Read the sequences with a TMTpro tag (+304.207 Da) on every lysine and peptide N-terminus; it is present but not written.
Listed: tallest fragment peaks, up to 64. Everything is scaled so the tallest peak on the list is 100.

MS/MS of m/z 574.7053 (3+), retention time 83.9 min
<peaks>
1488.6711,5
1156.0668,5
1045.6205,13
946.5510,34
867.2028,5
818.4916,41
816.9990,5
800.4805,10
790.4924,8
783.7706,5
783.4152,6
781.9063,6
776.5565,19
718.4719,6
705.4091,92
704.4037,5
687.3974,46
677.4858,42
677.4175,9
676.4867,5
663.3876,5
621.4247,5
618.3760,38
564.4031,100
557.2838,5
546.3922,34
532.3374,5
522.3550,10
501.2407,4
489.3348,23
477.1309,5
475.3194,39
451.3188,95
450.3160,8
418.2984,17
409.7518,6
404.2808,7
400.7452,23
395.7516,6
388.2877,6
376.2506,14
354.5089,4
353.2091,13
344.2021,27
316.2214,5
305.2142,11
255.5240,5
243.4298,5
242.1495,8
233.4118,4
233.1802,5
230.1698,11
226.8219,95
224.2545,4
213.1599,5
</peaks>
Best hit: AIESLQVIIK (confidence 0.99)
Elemental formula: C67[13C]14H142N14[15N]4O21
Calculated mass: 1721.0948 Da
Precursor mass error: -0.4 ppm
Organism: Bdellovibrio bacteriovorus
Residues whose order the peaks leave open: none
Assignments:
<peaks>
1488.6711,5 [?]
1156.0668,5 [?]
1045.6205,13 [b7]
946.5510,34 [b6]
867.2028,5 [?]
818.4916,41 [b5]
816.9990,5 [?]
800.4805,10 [b5-H2O]
790.4924,8 [a5]
783.7706,5 [?]
783.4152,6 [?]
781.9063,6 [?]
776.5565,19 [y4]
718.4719,6 [?]
705.4091,92 [b4]
704.4037,5 [?]
687.3974,46 [b4-H2O]
677.4858,42 [y3]
677.4175,9 [a4]
676.4867,5 [?]
663.3876,5 [?]
621.4247,5 [?]
618.3760,38 [b3]
564.4031,100 [y2]
557.2838,5 [?]
546.3922,34 [y2-H2O]
532.3374,5 [?]
522.3550,10 [?]
501.2407,4 [?]
489.3348,23 [b2]
477.1309,5 [?]
475.3194,39 [?]
451.3188,95 [y1]
450.3160,8 [?]
418.2984,17 [?]
409.7518,6 [?]
404.2808,7 [?]
400.7452,23 [?]
395.7516,6 [?]
388.2877,6 [?]
376.2506,14 [b1]
354.5089,4 [?]
353.2091,13 [?]
344.2021,27 [?]
316.2214,5 [?]
305.2142,11 [cleaved tag]
255.5240,5 [?]
243.4298,5 [?]
242.1495,8 [LQ internal]
233.4118,4 [?]
233.1802,5 [?]
230.1698,11 [?]
226.8219,95 [?]
224.2545,4 [?]
213.1599,5 [VI internal]
</peaks>

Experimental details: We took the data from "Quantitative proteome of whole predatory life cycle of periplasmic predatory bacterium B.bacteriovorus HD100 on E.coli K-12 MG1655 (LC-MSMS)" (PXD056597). Species of origin: Bdellovibrio bacteriovorus HD100. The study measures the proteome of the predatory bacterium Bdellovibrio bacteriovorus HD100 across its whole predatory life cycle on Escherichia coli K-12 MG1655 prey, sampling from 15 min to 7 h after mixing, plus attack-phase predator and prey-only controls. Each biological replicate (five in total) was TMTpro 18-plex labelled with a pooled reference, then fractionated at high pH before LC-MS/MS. The sample: strain: HD100 and K-12 MG1655; material: cell pellet; genotype: wild type; medium: Ca/HEPES buffer. Enzyme used for proteolysis: trypsin. Data acquired on Orbitrap Fusion Lumos.